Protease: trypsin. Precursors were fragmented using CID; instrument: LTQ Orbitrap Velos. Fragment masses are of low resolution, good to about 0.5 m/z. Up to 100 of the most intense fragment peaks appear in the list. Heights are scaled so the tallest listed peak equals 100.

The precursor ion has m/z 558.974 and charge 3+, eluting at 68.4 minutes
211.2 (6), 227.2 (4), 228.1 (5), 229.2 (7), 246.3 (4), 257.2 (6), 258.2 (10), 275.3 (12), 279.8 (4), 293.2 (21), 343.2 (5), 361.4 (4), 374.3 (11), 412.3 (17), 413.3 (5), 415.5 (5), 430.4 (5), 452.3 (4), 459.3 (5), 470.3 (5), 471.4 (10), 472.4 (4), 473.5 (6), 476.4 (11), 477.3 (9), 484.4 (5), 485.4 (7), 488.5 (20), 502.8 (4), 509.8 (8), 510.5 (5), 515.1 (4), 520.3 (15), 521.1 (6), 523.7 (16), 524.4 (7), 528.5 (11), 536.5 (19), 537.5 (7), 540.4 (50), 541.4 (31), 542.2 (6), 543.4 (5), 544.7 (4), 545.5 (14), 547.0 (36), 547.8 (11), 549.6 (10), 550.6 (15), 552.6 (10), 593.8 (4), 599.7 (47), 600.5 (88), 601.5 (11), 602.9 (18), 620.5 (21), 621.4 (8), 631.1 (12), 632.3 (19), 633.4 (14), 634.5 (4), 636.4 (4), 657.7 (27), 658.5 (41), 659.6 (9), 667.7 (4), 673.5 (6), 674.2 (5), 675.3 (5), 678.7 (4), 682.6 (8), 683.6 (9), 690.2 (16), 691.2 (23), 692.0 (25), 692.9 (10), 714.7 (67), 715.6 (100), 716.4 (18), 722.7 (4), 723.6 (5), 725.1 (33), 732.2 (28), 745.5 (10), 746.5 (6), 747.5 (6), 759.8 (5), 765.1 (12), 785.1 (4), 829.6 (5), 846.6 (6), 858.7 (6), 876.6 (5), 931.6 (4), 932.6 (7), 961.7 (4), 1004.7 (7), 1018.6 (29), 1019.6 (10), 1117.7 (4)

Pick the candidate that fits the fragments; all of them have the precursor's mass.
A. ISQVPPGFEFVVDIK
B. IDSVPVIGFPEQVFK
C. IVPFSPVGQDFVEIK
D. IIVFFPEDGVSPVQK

Pick D, IIVFFPEDGVSPVQK.

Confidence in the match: 0.99
Ion assignments:
714.7 y7
725.1 y13^2+
1018.6 b9
657.7 y6
692.0 b13-H2O^2+
620.5 b5
602.9 b11^2+
550.6 b10-H2O^2+
275.3 y2
765.1 b14^2+
374.3 y3
528.5 y10^2+
1019.6 b9 13C
471.4 y4
621.4 b5 13C
473.5 b4
846.6 b7
829.6 y8
1117.7 b10
961.7 b8